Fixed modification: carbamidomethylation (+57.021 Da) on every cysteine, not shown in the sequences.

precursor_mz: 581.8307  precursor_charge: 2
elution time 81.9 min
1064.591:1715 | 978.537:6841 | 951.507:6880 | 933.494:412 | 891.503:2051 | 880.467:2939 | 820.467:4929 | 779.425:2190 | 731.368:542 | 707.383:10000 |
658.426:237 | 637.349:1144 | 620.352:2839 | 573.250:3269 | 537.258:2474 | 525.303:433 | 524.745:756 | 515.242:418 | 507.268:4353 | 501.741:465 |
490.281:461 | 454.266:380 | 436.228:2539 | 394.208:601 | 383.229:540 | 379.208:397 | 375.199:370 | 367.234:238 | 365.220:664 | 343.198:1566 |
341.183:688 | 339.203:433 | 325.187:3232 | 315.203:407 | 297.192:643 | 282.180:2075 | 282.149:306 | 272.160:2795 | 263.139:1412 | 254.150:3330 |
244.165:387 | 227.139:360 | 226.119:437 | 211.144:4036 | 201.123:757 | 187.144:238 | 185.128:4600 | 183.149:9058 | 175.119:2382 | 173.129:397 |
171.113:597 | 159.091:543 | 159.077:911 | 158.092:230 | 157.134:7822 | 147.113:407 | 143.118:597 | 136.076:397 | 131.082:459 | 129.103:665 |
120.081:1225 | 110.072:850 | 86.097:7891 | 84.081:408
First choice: ALSALSLAGGFR
Estimated confidence: secure, 99%
Mods: none
Formula: C52H87N15O15
Calculated mass: 1161.6506 Da
Precursor error: -3.2 ppm
Bonds covered: 9 of 11
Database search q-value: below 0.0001
From protein: ChbG/HpnK family deacetylase (EHO51_06200, A0A3G8M356)
Position in protein: 178-189
Observed mass: 1161.647 Da
Residues whose order the peaks leave open: A1-L2, G10-F11
Ions assigned: {"86.10": "imm(L/I)", "120.08": "imm(F)", "131.08": "int(SA-28)", "157.13": "a2", "158.09": "y1-17", "159.08": "int(SA)", "173.13": "int(LS-28)", "175.12": "y1", "185.13": "b2", "201.12": "int(LS)", "244.17": "a3", "254.15": "b3-18", "272.16": "b3", "315.20": "a4", "325.19": "b4-18", "343.20": "b4", "379.21": "y3", "436.23": "y4", "507.27": "y5", "525.30": "b6-18", "620.35": "y6", "707.38": "y7", "820.47": "y8", "891.50": "y9", "978.54": "y10"}

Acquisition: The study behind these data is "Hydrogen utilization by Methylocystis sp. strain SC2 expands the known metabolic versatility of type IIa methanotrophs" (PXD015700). Derived from Methylocystis hydrogenophila. Sample conditions: strain: SC2; material: cells. Digestion protease: trypsin. The peptides were measured on Q Exactive.